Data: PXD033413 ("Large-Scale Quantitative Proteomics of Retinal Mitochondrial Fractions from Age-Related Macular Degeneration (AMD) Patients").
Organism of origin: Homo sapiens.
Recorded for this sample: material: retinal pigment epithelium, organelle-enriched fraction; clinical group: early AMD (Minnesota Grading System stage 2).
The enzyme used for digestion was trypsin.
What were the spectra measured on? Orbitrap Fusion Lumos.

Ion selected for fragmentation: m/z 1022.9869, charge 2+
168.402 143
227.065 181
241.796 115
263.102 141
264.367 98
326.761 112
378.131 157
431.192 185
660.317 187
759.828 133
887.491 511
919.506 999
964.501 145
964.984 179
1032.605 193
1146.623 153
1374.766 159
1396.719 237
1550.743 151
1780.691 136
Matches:
* SLDGM[+15.9949]ESYNLPFGMNIIK, 60%
Peak annotations:
ion	m/z
y8	919.506
y12	1396.719
y9	1032.605
int(PFGMNI)	660.317
y10	1146.623